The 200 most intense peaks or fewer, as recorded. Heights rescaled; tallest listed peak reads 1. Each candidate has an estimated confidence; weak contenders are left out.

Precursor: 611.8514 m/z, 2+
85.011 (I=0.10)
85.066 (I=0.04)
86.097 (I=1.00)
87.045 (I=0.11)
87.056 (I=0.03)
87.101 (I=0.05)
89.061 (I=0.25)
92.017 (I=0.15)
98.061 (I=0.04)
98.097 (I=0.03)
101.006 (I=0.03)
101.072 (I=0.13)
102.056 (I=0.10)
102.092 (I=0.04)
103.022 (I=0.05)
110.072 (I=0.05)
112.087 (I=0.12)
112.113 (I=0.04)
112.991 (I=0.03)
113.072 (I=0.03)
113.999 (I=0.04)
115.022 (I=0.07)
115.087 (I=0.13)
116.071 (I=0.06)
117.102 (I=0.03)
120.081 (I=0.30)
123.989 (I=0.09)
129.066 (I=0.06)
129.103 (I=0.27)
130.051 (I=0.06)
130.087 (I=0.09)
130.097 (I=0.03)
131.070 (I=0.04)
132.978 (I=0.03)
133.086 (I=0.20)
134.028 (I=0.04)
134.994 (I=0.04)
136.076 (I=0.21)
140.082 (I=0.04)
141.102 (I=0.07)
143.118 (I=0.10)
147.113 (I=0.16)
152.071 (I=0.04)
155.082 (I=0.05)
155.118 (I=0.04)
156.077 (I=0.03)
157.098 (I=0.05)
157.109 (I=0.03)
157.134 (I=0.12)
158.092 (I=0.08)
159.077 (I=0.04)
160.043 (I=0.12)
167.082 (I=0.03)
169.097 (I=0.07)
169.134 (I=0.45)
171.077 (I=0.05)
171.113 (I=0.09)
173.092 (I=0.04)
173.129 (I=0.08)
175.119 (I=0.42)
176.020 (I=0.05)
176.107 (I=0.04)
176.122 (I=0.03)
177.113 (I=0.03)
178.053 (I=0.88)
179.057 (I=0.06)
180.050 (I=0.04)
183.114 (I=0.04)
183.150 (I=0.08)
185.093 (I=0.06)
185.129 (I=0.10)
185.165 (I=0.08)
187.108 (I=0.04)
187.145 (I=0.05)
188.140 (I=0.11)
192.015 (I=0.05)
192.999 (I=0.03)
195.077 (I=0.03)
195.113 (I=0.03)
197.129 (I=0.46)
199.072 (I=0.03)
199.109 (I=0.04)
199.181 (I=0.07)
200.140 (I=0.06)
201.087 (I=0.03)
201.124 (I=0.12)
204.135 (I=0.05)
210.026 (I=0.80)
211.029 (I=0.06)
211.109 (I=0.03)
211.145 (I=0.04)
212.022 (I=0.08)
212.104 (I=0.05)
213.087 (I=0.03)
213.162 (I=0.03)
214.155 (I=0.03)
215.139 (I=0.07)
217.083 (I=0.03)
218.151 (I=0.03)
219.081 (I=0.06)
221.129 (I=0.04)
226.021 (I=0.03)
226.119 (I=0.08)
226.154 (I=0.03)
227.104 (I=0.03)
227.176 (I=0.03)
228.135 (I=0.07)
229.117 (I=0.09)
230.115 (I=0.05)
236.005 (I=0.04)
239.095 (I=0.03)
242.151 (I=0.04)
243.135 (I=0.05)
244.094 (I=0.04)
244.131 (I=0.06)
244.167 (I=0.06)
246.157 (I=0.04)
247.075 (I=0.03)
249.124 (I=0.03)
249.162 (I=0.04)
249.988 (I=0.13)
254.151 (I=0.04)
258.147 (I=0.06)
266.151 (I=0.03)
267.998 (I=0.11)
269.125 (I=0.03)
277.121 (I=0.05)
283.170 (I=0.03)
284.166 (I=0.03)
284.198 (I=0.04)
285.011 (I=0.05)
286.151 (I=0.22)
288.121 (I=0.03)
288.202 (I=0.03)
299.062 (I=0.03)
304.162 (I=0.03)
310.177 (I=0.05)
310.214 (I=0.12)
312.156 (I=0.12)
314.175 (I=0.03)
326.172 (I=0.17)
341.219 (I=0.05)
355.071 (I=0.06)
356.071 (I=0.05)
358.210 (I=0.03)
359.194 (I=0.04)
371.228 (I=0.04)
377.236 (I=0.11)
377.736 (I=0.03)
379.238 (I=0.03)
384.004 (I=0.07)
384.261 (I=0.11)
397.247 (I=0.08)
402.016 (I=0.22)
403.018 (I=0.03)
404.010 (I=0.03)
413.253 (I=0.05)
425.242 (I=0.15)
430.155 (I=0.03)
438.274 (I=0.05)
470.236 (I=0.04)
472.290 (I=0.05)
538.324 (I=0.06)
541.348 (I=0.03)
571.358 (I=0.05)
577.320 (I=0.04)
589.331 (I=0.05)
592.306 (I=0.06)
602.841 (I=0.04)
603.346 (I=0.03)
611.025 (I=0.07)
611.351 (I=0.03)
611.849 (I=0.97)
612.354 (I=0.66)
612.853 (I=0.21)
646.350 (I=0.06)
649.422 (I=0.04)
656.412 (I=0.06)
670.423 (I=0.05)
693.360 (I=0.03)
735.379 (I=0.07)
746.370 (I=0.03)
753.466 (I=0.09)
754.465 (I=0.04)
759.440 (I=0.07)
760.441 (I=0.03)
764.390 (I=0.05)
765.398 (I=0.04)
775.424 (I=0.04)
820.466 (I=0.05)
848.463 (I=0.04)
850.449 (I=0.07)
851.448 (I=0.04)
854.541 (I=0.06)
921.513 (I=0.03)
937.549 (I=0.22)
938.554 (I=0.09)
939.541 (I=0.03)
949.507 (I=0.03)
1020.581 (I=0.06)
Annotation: y1 = 175.119; y6 = 656.412; y7 = 753.466; y7++ = 377.236; y9 = 937.549; b1 = 130.051; b2 = 286.151; b4 = 470.236; b7 = 735.379; b8 = 848.463; b9 = 949.507; y1-H2O = 157.109; y1-NH3 = 158.092; y3-NH3 = 358.210; y5-H2O = 541.348; y10-H2O++ = 538.324; b2-NH3 = 269.125; a1 = 102.056; a8 = 820.466; a9 = 921.513; prec-H2O++ = 602.841; prec++ = 611.849; Imm-L/I = 86.097; Imm-R-NH3 = 112.087; Imm-L/I iso1 = 87.101; y1 iso1 = 176.122; y7++ iso1 = 377.736; prec-H2O++ iso1 = 603.346; prec++ iso1 = 612.354; prec++ iso2 = 612.853; y7 iso1 = 754.465; y9 iso1 = 938.554
Best match: (ac)-SRPSPPALTVR
Certainty: firm
Alternatives: none close
Formula: C53H91N17O16
Theoretical neutral mass: 1221.6830 Da
Precursor error: +4.3 ppm
Explained intensity: 28%
Bonds covered: 8 of 10
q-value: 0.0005
Residues the ladder does not order: P3-S4, P6-A7

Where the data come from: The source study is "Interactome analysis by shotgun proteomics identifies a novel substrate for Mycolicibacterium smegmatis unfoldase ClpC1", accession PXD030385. Species sampled: Mycolicibacterium smegmatis MC2 155. Digestion enzyme: trypsin. MS used: Q Exactive.